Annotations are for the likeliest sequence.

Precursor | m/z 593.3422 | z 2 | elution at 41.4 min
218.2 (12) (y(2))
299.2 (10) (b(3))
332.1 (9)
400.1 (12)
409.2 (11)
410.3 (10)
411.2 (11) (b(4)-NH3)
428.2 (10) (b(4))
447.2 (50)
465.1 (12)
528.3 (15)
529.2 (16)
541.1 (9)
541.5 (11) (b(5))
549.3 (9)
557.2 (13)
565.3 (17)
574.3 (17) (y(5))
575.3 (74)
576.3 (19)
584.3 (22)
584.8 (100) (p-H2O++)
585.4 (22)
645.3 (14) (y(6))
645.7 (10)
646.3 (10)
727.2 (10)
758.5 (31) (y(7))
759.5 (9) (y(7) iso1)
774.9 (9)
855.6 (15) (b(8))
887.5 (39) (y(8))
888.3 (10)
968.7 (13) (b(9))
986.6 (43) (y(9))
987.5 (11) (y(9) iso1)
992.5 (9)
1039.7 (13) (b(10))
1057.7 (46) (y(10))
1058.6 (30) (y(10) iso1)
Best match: KAVELANELAK
Assignment confidence: very strong
Molecular formula: C52H92N14O17
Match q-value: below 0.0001
Protein: Uncharacterized protein (AB1Y20_009044, A0AB34JZM0)
Position in protein: 540-550
Taxon: Prymnesium parvum
Measured neutral mass: 1184.670 Da

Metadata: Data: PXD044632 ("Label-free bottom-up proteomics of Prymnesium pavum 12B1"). The sample was obtained from Prymnesium parvum. Bottom-up label-free proteomics of the haptophyte alga Prymnesium parvum strain 12B1, aimed at finding tryptic peptides that confirm expression of the putative giant PKZILLA polyketide synthase proteins. One cell pellet was digested and injected three times as technical replicates. Recorded for this sample: strain: 12B1; material: lyophilized cell pellet; extract: tryptic peptides (urea/SDS lysate). Peptides were produced with trypsin as the protease. Fragmentation by CID; spectra measured on Orbitrap Fusion. Fragment m/z values are accurate only to about 0.5.